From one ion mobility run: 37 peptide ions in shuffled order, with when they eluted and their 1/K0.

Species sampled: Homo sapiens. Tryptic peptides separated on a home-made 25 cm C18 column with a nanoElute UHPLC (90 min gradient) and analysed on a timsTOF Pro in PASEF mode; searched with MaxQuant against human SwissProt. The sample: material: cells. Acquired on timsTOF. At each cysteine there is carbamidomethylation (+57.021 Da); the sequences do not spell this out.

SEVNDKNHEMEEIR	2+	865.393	10.4	1.080
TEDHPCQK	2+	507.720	0.5	0.821
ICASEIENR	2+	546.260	16.4	0.871
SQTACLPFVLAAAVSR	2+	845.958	79.7	1.090
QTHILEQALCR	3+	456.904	28.6	0.777
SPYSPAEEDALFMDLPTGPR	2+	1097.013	75.3	1.231
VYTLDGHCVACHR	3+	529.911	16.4	0.821
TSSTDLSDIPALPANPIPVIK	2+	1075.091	78.1	1.238
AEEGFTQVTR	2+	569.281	19.9	0.890
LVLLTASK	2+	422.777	36.2	0.798
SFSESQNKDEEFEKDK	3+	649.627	10.2	0.904
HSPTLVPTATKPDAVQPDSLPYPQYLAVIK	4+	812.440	67.8	0.960
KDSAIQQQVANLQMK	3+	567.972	34.0	0.795
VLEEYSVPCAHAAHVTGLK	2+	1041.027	34.2	1.219
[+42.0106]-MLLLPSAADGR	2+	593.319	81.8	0.964
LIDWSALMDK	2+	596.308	71.0	0.911
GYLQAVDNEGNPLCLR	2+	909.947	57.6	1.120
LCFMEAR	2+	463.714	34.4	0.822
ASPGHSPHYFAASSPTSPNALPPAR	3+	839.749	29.4	0.952
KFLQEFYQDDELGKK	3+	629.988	39.5	0.880
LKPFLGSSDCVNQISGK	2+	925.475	38.8	1.127
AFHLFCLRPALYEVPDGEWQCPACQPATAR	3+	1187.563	72.3	1.142
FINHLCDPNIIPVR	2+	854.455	51.8	1.117
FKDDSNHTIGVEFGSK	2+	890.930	26.6	1.099
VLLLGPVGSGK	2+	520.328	44.2	0.860
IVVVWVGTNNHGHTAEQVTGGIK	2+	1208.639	42.2	1.326
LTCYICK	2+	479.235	21.1	0.822
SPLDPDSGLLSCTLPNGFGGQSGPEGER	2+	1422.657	70.2	1.349
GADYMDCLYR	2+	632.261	42.0	0.936
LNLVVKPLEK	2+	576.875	38.3	0.954
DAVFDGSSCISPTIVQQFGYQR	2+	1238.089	72.7	1.301
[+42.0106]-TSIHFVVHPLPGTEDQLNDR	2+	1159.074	58.3	1.271
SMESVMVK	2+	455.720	22.6	0.792
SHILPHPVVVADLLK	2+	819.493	53.9	1.107
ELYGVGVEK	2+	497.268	27.3	0.847
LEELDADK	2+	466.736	15.0	0.817
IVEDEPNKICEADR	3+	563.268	16.5	0.767